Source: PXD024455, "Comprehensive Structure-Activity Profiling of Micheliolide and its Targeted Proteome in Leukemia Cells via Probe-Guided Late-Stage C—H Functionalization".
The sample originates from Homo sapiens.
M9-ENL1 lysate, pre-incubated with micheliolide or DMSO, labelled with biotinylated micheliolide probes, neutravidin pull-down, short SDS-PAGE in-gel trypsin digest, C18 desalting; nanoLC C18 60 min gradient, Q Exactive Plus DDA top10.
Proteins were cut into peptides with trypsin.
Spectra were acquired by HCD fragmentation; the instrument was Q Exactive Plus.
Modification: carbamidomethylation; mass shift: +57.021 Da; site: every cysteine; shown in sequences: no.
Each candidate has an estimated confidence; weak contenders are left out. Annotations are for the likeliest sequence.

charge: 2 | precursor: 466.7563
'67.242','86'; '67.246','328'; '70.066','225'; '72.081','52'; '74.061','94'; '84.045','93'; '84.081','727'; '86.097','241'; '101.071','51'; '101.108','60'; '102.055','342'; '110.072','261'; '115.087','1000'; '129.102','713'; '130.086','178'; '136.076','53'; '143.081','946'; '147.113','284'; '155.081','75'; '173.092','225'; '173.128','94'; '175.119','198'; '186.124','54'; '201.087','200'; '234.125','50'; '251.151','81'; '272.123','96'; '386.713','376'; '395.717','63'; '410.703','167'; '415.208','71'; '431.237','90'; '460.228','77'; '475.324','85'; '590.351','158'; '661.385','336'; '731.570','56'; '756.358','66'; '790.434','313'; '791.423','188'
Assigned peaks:
147.113,y1
475.324,y4
590.351,y5
661.385,y6
790.434,y7
395.717,y7²⁺
431.237,y8²⁺
143.081,b2
272.123,b3
129.102,y1-H2O
130.086,y1-NH3
386.713,y7-H2O²⁺
115.087,a2
173.092,AE-CO internal
201.087,AE internal
84.045,imm E-H2O
84.081,imm K-NH3
86.097,imm L/I
101.108,imm K
102.055,imm E
Interpretation: AAEADSKLK
Posterior probability: 99%
Formula: C39H69N11O15
Theoretical neutral mass: 931.4975 Da
Error: +0.6 ppm
Backbone bonds with an ion: 6 of 8
Source protein: Metastasis-associated protein MTA2 (MTA2, O94776)
Taxon: Homo sapiens
Stretches of unproven order: S6-L8